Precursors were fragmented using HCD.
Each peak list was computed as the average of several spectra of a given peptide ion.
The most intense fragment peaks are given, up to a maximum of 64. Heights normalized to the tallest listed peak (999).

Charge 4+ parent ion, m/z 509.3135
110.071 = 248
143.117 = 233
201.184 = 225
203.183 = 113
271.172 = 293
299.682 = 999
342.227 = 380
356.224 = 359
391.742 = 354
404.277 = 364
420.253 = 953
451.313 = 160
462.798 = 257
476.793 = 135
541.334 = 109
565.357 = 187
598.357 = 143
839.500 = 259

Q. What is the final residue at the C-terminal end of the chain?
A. Lysine, i.e. K.

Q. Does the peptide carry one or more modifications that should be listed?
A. Yes, an iTRAQ 8-plex tag on the N-terminus and an iTRAQ 8-plex tag on K14.

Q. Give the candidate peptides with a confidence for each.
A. [iTRAQ8plex]-VHGLAGIFSLGLNK[iTRAQ8plex] 99%

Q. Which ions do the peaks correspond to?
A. 110.071 [immonium H], 271.172 [b2++], 299.682 [b3++], 356.224 [b4++], 391.742 [b5++], 404.277 [b1+], 420.253 [b6++], 451.313 [y1+], 476.793 [b7++], 541.334 [b2+], 565.357 [y2+], 598.357 [b3+], 839.500 [b6+]

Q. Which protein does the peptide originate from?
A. Glycine dehydrogenase (decarboxylating) 1, mitochondrial (GLDP1, Q94B78), residues 431 to 444.